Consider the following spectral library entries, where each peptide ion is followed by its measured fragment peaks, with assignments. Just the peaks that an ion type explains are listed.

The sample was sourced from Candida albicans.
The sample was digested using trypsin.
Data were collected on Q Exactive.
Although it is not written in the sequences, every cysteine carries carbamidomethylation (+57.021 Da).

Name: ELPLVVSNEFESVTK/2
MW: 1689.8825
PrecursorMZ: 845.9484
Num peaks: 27
120.081 11 Imm-F
129.103 17 y1-H2O
130.086 4 y1-NH3
147.113 4 y1
183.150 41 internal LP-CO
185.165 7 internal LV-CO
201.123 5 internal VT
211.144 62 internal LP
213.160 5 internal LV
215.140 20 a2
243.135 8 b2
248.161 8 y2
310.213 41 internal PLV
322.178 12 b3-H2O
331.127 5 internal SNE
340.190 8 b3
409.283 10 internal PLVV
434.262 14 y4
453.271 5 b4
552.341 7 b5
563.301 4 y5
710.373 12 y6
953.453 10 y8
1040.493 81 y9
1121.557 6 y10-H2O
1139.561 100 y10
1238.625 67 y11
Conf.: 99%

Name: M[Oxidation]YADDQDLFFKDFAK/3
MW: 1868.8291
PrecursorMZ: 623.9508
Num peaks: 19
129.102 100 y1-H2O
130.086 26 y1-NH3
147.113 33 y1
201.124 22 y2-NH3
218.150 22 y2
283.112 54 a2
311.106 11 b2
365.220 26 y3
382.144 14 b3
391.200 12 internal FKD
462.237 11 y4-H2O
480.251 28 y4
538.267 13 internal FFKD
608.341 36 y5
621.321 14 y10-NH3++
755.409 77 y6
902.479 88 y7
1015.557 24 y8
1130.600 29 y9
Conf.: 99%

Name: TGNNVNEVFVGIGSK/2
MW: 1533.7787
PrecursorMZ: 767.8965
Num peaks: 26
120.082 7 Imm-F
129.103 20 y1-H2O
130.087 8 y1-NH3
143.118 6 internal GI-CO
147.113 15 y1
159.077 10 b2
171.114 6 internal GI
216.135 6 y2-H2O
229.094 14 internal NN
234.145 9 y2
244.093 9 internal NE
273.119 13 b3
291.166 40 y3
343.162 15 internal VNE
369.151 7 b4-H2O
370.135 21 b4-NH3
387.163 28 b4
404.248 8 y4
458.238 10 a5
461.272 71 y5
469.204 29 b5-NH3
486.231 15 b5
560.343 38 y6
707.412 66 y7
935.511 11 y9
1049.567 100 y10
Conf.: 99%

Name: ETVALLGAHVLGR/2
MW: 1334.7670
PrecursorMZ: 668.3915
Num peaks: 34
102.055 4 a1
110.072 6 Imm-H
171.113 4 internal VA
173.129 6 internal TV-CO
175.120 11 y1
185.129 4 internal AL
201.124 4 internal TV
203.102 6 a2
213.087 19 b2-H2O
231.098 10 b2
232.141 4 y2
242.151 5 internal LGA
272.162 4 internal TVA
284.197 5 internal VAL
312.156 30 b3-H2O
330.164 12 b3
345.224 4 y3
355.203 6 y7++
365.193 4 internal GAHV
383.193 17 b4-H2O
401.204 17 b4
411.750 5 y8++
444.292 6 y4
468.290 3 y9++
486.291 4 a5
496.277 12 b10++
503.809 5 y10++
514.288 5 b5
581.351 21 y5
652.384 12 y6
709.411 100 y7
822.495 83 y8
935.582 47 y9
1006.622 26 y10
Conf.: 99%